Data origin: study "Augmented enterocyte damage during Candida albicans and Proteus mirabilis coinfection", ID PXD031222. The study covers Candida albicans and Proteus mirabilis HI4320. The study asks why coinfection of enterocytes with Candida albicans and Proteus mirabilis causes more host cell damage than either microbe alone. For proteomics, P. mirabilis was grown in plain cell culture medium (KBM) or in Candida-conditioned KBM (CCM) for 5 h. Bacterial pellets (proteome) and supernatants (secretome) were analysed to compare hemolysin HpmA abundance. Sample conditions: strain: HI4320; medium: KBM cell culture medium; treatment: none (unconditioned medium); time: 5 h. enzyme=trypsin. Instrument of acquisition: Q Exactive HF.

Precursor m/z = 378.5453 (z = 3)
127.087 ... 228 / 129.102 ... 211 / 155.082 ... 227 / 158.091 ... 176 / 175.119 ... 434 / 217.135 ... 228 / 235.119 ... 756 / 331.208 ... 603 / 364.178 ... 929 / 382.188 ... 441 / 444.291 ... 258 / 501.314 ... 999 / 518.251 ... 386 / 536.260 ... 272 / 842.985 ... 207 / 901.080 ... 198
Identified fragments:
127.087 → internal PG-CO
155.082 → internal PG
158.091 → y1-NH3
175.119 → y1
235.119 → b2
331.208 → y3
364.178 → b3-H2O
382.188 → b3
444.291 → y4
501.314 → y5
518.251 → b5-H2O
536.260 → b5
Likeliest peptide: HPFPGPGLGVR
Assignment confidence: 99%
Also possible: n/a
Mods: none
Monoisotopic mass: 1132.6142 Da
Precursor mass error: -0.1 ppm
Explained intensity: 87%
Cleavages seen: 7 of 10
From protein: GMP synthase [glutamine-hydrolyzing] (guaA, B4EY59)
Location: 401-411
Taxon: Proteus mirabilis
Observed mass: 1132.614 Da